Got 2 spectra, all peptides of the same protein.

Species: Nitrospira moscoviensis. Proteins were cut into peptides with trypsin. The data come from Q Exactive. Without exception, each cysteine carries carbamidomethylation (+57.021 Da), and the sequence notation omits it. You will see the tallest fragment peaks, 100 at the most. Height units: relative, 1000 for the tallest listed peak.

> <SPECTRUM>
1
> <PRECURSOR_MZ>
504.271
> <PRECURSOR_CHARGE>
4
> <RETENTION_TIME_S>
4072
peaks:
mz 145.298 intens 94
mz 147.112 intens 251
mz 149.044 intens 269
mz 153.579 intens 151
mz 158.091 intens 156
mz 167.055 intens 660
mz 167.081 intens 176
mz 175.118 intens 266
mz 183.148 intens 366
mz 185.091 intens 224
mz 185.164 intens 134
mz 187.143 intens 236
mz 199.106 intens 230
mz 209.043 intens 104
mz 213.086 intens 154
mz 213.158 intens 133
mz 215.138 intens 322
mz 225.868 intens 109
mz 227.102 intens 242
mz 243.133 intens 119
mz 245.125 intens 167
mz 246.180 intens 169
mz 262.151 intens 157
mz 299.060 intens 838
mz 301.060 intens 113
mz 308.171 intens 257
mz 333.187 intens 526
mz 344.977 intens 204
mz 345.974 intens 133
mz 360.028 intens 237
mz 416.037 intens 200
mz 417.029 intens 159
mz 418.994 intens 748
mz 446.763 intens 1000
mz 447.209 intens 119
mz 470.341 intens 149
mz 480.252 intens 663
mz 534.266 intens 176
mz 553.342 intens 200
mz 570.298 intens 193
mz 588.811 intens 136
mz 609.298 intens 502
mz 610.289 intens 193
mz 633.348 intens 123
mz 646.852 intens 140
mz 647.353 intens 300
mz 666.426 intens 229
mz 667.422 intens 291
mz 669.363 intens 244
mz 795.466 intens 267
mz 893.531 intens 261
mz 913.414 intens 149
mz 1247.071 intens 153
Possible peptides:
1. TLFHAVKPDPSVLEFASR: high
What each peak is: 158.091 -> y1-NH3+; 175.118 -> y1+; 187.143 -> a2+; 215.138 -> b2+; 245.125 -> y2-NH3+; 262.151 -> y2+; 308.171 -> int HAV; 333.187 -> y3+; 480.252 -> y4+; 570.298 -> b5+; 588.811 -> b11-NH3++; 609.298 -> y5+; 646.852 -> b12++; 669.363 -> b6+

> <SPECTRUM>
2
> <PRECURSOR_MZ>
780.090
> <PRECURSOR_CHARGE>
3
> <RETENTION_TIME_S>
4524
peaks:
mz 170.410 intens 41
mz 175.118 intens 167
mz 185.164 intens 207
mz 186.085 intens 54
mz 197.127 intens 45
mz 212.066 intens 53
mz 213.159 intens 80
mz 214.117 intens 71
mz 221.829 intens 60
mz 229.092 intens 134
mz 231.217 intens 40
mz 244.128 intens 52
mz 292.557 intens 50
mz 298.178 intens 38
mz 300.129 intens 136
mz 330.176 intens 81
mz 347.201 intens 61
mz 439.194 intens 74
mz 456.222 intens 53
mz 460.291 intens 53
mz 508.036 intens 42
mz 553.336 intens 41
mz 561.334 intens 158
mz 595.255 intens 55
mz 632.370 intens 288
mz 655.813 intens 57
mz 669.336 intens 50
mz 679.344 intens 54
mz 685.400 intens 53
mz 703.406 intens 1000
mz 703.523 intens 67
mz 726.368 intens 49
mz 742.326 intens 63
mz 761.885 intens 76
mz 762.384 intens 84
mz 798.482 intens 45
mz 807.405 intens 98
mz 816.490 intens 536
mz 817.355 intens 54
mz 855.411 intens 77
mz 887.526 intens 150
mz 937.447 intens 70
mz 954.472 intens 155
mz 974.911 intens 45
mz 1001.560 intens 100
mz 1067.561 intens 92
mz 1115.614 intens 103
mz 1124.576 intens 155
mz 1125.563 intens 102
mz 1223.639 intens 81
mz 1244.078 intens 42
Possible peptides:
1. VLSQNHQFLGVNNAIAATLTAR: high
What each peak is: 175.118 -> y1+; 185.164 -> a2+; 186.085 -> int NA; 213.159 -> b2+; 214.117 -> int VN; 229.092 -> int NN; 244.128 -> int AAT; 300.129 -> int NNA; 330.176 -> y3-NH3+; 347.201 -> y3+; 561.334 -> y5+; 632.370 -> y6+; 679.344 -> b6+; 685.400 -> y7-H2O+; 703.406 -> y7+; 726.368 -> b13++; 761.885 -> b14++; 762.384 -> b14++ M+1; 798.482 -> y8-H2O+; 807.405 -> b7+; 816.490 -> y8+; 887.526 -> y9+; 937.447 -> b8-NH3+; 954.472 -> b8+; 1001.560 -> y10+; 1067.561 -> b9+; 1115.614 -> y11+; 1124.576 -> b10+; 1223.639 -> b11+

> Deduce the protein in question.
Type I restriction enzyme endonuclease subunit (NITMOv2_1464, A0A0K2GA96).

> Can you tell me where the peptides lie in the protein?
VLSQNHQFLGVNNAIAATLTAR (265-286), TLFHAVKPDPSVLEFASR (792-809).

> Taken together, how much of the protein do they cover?
4% coverage, from 40 of 1060 residues.